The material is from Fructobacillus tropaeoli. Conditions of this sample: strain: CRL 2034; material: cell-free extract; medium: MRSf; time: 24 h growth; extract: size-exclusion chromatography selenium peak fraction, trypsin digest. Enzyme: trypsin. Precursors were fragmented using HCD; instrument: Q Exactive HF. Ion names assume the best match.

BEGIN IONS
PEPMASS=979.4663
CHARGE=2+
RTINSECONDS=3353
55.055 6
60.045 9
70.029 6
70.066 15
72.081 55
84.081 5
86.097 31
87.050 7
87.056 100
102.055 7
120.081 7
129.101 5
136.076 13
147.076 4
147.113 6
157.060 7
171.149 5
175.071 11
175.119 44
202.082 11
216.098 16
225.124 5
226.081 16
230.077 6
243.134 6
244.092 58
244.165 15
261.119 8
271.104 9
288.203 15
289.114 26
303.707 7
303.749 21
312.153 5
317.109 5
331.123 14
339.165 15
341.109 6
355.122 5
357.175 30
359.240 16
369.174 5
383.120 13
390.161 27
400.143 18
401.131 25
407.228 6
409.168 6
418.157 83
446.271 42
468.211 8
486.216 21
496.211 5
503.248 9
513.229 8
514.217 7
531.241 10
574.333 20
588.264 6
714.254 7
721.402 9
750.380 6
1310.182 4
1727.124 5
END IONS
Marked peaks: y1 +R = 175.119, y2 +L = 288.203, y3 +A = 359.240, y4 +S = 446.271, y5 +Q = 574.333, y6 +F = 721.402, b2 +SS = 175.071, b3 +N = 289.114, b4 +E = 418.157, b5 +L = 531.241, b6 +G = 588.264, b2-H2O = 157.060, b3-H2O = 271.104, b4-H2O = 400.143, b4-NH3 = 401.131, b5-H2O = 513.229, b5-NH3 = 514.217, a1 = 60.045, a2 = 147.076, a3 = 261.119, a4 = 390.161, a5 = 503.248, SN internal = 202.082, QS internal = 216.098, EL-H2O internal = 225.124, NE-H2O internal = 226.081, EL internal = 243.134, NE internal = 244.092, GSDG internal = 317.109, SNE internal = 331.123, NEL-H2O internal = 339.165, NEL internal = 357.175, imm. L/I = 86.097, imm. N = 87.056, imm. E = 102.055, imm. F = 120.081, imm. Y = 136.076
Top hit: SSNELGSDGLYNFQSALR - high
Modifications: none
Chemical formula: C83H128N24O31
Calculated monoisotopic mass: 1956.9177 Da
Matched intensity: 74%
Backbone bonds with an ion: 11 of 17
Order not shown by the fragments: S7-N12